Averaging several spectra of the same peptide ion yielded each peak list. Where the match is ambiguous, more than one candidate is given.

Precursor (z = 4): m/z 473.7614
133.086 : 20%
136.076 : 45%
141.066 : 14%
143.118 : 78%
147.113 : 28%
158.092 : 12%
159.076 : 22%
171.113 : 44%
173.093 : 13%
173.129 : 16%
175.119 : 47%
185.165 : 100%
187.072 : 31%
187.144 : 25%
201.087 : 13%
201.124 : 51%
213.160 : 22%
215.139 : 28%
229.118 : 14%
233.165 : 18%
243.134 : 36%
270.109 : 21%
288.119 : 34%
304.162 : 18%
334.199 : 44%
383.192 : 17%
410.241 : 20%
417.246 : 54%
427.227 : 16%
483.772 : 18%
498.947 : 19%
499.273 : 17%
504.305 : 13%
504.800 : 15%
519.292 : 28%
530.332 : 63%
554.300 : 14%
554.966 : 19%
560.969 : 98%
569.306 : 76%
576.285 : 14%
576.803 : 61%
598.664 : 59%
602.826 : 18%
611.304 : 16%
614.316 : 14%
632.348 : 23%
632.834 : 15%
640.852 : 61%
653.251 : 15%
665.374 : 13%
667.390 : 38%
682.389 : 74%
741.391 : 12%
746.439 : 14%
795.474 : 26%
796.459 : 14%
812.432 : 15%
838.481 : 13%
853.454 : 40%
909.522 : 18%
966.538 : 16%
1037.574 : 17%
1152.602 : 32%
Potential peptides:
* SIRPDIIVN[Deamidated]AAAHTAVDK (90%)
PTMs: deamidation on N9 | Molecular formula: C82H138N24O27 | Calculated mass: 1891.0163 Da | Bond coverage: 7 of 17 | Organism: Escherichia coli
Explained peaks: 569.306 is b5+, 682.389 is b6+, 201.124 is b2+, 147.113 is y1+, 795.474 is b7+, 173.129 is a2+, 812.432 is y8+, 741.391 is y7+

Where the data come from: Sampled organism(s): Escherichia coli. These are HCD spectra.